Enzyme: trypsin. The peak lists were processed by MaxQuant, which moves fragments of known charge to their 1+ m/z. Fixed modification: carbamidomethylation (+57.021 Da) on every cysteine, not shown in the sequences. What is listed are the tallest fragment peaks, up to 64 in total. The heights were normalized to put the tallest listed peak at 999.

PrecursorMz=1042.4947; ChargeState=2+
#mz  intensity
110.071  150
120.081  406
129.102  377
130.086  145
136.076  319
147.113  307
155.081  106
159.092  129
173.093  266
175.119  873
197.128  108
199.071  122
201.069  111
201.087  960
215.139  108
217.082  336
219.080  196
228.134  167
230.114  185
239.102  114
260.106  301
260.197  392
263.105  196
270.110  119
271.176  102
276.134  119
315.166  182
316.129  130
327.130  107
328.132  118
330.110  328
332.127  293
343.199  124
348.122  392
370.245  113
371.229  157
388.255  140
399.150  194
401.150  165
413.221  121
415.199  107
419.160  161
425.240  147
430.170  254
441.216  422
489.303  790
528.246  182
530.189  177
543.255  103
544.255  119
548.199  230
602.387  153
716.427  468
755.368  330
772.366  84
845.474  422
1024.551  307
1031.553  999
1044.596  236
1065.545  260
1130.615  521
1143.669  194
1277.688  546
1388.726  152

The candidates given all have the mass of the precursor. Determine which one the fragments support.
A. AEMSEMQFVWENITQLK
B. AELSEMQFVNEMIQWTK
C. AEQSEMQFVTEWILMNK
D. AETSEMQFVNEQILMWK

Result: A, AEMSEMQFVWENITQLK. A count of matched b and y ions gives 14 for A, 2 for B, 2 for C and 2 for D.

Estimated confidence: very strong
Ions assigned:
120.081 immonium F
129.102 y1-H2O
130.086 y1-NH3
147.113 y1
159.092 immonium W
173.093 a2
197.128 internal IT-H2O
199.071 internal SE-H2O
201.069 internal MS-H2O
201.087 b2
215.139 internal IT
217.082 internal SE
219.080 internal MS
228.134 internal NI
230.114 internal TQ
260.106 internal MQ
260.197 y2
276.134 internal QF
316.129 internal WE
330.110 internal EMS-H2O
332.127 b3
343.199 internal ITQ
348.122 internal EMS
370.245 y3-H2O
371.229 y3-NH3
388.255 y3
401.150 b4-H2O
415.199 internal VWE
419.160 b4
430.170 internal WEN
489.303 y4
530.189 b5-H2O
543.255 internal WENI
548.199 b5
602.387 y5
716.427 y6
845.474 y7
1031.553 y8
1130.615 y9
1277.688 y10
1388.726 y11-NH3